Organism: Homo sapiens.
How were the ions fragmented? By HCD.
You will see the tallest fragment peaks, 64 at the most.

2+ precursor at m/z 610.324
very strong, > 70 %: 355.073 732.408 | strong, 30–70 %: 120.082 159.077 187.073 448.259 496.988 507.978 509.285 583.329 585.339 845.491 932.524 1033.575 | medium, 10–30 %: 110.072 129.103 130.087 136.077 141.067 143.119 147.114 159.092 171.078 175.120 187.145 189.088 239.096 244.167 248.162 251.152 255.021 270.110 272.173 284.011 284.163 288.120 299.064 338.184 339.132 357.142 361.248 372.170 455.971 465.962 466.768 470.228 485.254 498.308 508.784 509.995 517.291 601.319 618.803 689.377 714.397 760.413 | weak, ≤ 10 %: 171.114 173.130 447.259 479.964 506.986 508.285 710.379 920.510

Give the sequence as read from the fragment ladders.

The precursor m/z of 610.324 at charge 2+ translates to a neutral mass of 1218.633 Da.

y series read C-terminus first; origin at water plus a proton (19.018):
y1 147.114: +128.096 = K
y2 248.162: +101.048 = T
y3 361.248: +113.086 = L/I
y4 498.308: +137.060 = H
y5 585.339: +87.031 = S
y6 732.408: +147.069 = F
y7 845.491: +113.083 = L/I
y8 932.524: +87.033 = S
y9 1033.575: +101.051 = T
Last y ion to whole peptide (MH+): 186.07 = a gap that fits W, or A + D, or E + G (order open)

b-ion series, N-terminus onward, starting at 1.007 (a proton):
b? 187.073: +186.066 = a gap that fits W, or A + D, or E + G (order open)
b? 288.120: +101.047 = T

Putting the steps together: {186.066}TSLFSHLTK. This is not a full sequence. L stands for leucine or isoleucine, which have the same mass.

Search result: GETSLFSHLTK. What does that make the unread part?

186.066: GE, 186.064 by calculation
The peptide's calculated mass is 1218.624 Da.

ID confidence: 99%
Peak assignments: [(110.072, "H immonium"), (120.082, "F immonium"), (129.103, "y1-H2O"), (130.087, "y1-NH3"), (147.114, "y1"), (159.077, "a2"), (171.078, "internal TS-H2O"), (187.073, "b2"), (189.088, "internal TS"), (248.162, "y2"), (251.152, "internal HL"), (270.110, "b3-H2O"), (288.120, "b3"), (338.184, "internal SHL"), (357.142, "b4-H2O"), (361.248, "y3"), (372.170, "internal FSH"), (466.768, "y8 2+"), (470.228, "b5-H2O"), (485.254, "internal LFSH"), (498.308, "y4"), (508.285, "y9-H2O 2+"), (517.291, "y9 2+"), (585.339, "y5"), (601.319, "precursor-H2O 2+"), (714.397, "y6-H2O"), (732.408, "y6"), (845.491, "y7"), (932.524, "y8"), (1033.575, "y9")]